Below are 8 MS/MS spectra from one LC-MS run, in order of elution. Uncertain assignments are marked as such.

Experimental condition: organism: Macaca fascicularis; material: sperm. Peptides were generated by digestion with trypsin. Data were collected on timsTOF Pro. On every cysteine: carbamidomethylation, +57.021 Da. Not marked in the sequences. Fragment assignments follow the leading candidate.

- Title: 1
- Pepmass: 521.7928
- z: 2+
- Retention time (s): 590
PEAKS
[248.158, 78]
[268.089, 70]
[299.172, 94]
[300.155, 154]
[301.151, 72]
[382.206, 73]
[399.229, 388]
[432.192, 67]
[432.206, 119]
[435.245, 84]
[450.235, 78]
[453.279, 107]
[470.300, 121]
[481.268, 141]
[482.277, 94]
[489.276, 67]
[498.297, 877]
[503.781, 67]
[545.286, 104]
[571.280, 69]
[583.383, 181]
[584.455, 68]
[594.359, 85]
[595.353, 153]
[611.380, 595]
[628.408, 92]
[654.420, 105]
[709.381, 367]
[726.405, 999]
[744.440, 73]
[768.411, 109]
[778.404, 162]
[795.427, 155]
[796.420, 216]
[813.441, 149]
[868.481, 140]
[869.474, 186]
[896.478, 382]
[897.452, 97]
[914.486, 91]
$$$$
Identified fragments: 299.172 = y3-H2O; 300.155 = y3-NH3; 382.206 = b3-NH3; 399.229 = b3; 432.206 = y4; 470.300 = a4; 481.268 = b4-NH3; 498.297 = b4; 545.286 = y5; 583.383 = a5; 594.359 = b5-NH3; 611.380 = b5; 709.381 = b6-NH3; 726.405 = b6; 795.427 = b7-H2O; 796.420 = b7-NH3; 813.441 = b7; 868.481 = y8-H2O; 896.478 = b8
ID: RLEVLDST(-18.01)K (confidence 40%); RLEVLDS(-18.01)TK (confidence 35%)
Too few site-determining ions to place the modification firmly.

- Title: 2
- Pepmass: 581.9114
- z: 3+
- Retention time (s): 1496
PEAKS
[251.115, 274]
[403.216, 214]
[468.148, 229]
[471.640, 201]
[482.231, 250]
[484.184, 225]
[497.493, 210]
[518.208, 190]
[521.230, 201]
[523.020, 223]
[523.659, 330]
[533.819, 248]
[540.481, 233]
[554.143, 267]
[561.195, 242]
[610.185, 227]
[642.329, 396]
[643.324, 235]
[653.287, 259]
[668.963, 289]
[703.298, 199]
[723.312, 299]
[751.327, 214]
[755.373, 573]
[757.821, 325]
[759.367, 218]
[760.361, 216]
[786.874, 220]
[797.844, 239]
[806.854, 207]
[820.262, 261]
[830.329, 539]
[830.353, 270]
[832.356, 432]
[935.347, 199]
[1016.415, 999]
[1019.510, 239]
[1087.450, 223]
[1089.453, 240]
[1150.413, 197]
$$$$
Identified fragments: 755.373 = y6
ID: DAPGDCYD(-18.01)INLESHR (confidence 15%); D(-18.01)APGDCYDINLESHR (confidence 10%); DAPGD(-18.01)CYDINLESHR (confidence 10%)
Too few site-determining ions to place the modification firmly.

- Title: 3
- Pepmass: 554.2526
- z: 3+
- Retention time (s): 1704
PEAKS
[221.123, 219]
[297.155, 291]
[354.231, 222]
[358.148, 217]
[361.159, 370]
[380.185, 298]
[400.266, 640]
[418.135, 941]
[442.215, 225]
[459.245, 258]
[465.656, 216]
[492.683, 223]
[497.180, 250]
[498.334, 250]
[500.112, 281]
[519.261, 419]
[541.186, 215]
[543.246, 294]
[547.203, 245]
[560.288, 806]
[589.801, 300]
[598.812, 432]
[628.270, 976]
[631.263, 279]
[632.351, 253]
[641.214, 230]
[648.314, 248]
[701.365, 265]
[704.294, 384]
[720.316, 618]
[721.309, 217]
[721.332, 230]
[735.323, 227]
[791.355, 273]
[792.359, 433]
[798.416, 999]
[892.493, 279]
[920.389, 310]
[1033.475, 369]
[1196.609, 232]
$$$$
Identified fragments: 418.135 = b4; 442.215 = y3-NH3; 459.245 = y3; 497.180 = b5-H2O; 560.288 = y4; 628.270 = b6; 720.316 = y5; 791.355 = y6; 920.389 = y7; 1033.475 = y8
ID: CST(-18.01)SPLLEACTFHR (confidence 40%); CS(-18.01)TSPLLEACTFHR (confidence 25%); CSTS(-18.01)PLLEACTFHR (confidence 25%)
Too few site-determining ions to place the modification firmly.

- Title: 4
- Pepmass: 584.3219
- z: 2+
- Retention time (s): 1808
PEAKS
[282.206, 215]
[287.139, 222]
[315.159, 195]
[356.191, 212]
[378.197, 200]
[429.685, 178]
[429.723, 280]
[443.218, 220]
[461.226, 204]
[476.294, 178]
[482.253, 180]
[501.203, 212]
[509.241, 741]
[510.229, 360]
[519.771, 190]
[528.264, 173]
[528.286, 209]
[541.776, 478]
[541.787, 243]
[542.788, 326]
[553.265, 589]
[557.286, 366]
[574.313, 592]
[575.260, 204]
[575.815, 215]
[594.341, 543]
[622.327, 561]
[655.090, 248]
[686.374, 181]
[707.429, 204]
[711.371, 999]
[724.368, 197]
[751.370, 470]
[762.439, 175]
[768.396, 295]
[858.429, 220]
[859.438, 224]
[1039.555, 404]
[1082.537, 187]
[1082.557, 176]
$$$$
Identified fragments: 315.159 = y3-NH3; 356.191 = y6 2+; 429.723 = y7 2+; 443.218 = y4-H2O; 461.226 = y4; 557.286 = y5-NH3; 574.313 = y5; 575.815 = precursor-NH3 2+; 594.341 = b5; 707.429 = b6; 711.371 = y6; 858.429 = y7; 859.438 = y7 13C
ID: LT(-18.01)LFHIEQGK (confidence 40%)

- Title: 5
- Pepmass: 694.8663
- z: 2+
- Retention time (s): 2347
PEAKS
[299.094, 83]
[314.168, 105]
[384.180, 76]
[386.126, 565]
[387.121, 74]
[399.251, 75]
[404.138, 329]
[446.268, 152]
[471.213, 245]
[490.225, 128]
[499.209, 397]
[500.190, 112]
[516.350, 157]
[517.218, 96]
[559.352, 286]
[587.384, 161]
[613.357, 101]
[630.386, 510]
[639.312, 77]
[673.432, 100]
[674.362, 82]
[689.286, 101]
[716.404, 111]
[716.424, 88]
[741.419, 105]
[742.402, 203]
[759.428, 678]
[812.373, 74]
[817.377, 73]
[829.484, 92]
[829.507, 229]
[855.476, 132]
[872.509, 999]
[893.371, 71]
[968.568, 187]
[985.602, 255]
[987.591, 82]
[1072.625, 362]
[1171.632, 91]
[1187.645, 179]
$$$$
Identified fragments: 299.094 = b3-H2O; 314.168 = int LEA; 386.126 = b4-H2O; 404.138 = b4; 446.268 = y3; 499.209 = b5-H2O; 500.190 = b5-NH3; 517.218 = b5; 559.352 = y4; 613.357 = y5-NH3; 630.386 = y5; 741.419 = y6-H2O; 742.402 = y6-NH3; 759.428 = y6; 812.373 = b8-H2O; 855.476 = y7-NH3; 872.509 = y7; 968.568 = y8-NH3; 985.602 = y8; 1072.625 = y9; 1187.645 = y10
ID: NSDSILEAIQK(+43.01)K (confidence 85%)
Monoisotopic mass: 1387.7307 Da
Mass error: -9.1 ppm

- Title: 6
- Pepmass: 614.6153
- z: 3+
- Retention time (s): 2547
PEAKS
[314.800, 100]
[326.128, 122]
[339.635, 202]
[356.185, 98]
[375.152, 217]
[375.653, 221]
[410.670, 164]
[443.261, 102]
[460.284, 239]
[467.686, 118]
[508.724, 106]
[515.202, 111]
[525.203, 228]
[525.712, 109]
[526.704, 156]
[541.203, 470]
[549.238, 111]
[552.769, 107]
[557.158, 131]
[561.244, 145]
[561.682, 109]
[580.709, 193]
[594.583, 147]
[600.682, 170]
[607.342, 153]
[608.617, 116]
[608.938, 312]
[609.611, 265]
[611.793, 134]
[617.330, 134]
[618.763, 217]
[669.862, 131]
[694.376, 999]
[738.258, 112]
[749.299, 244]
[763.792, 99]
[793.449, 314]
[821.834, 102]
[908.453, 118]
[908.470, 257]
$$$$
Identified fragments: 339.635 = b5 2+; 375.152 = b6 2+; 410.670 = b7 2+; 443.261 = y4-NH3; 460.284 = y4; 467.686 = b8 2+; 525.203 = b9 2+; 541.203 = b4; 607.342 = y5; 608.617 = precursor-H2O 3+; 608.938 = precursor-NH3 3+; 694.376 = y6; 749.299 = b6; 793.449 = y7; 908.470 = y8
ID: QD(-18.01)WEHAANDVSFATIR (confidence 45%); QDWE(-18.01)HAANDVSFATIR (confidence 40%)
Too few site-determining ions to place the modification firmly.

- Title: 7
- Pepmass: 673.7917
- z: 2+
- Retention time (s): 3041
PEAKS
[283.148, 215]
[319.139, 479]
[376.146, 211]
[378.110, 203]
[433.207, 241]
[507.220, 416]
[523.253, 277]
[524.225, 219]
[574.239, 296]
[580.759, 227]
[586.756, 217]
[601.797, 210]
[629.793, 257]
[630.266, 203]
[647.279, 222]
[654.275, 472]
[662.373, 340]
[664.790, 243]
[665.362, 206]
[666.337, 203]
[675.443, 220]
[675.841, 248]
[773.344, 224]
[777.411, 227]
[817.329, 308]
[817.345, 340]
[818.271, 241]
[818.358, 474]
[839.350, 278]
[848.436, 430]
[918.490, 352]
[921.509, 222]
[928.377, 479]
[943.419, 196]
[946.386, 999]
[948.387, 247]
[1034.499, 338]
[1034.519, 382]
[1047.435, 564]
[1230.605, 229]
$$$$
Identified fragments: 319.139 = y2; 507.220 = y4; 524.225 = y8 2+; 580.759 = y9 2+; 654.275 = y5; 664.790 = precursor-H2O 2+; 817.345 = y6; 928.377 = y7-H2O; 946.386 = y7; 1047.435 = y8
ID: ADLTEYFSTHY (confidence 99%)
Monoisotopic mass: 1345.5826 Da
Mass error: -10.2 ppm
Peptide ends: one end was not made by the enzyme

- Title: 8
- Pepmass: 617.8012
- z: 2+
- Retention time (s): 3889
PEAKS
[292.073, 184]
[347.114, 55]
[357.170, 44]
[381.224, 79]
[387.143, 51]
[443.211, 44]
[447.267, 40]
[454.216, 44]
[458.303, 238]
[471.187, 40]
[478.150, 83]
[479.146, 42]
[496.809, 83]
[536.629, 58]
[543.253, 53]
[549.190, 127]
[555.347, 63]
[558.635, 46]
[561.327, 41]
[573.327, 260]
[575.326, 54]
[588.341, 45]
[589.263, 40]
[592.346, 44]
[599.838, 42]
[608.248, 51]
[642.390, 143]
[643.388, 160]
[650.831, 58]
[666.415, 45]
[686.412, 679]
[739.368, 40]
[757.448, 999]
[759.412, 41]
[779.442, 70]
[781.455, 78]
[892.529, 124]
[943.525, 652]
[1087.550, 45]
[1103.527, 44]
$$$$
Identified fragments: 292.073 = b2; 347.114 = int CW; 357.170 = int ALDG; 458.303 = y4; 478.150 = b3; 549.190 = b4; 573.327 = y5; 686.412 = y6; 757.448 = y7; 943.525 = y8
ID: MCWALDGLLR (confidence 99%)
Monoisotopic mass: 1233.5998 Da
Mass error: -9.7 ppm
Peptide ends: one end was not made by the enzyme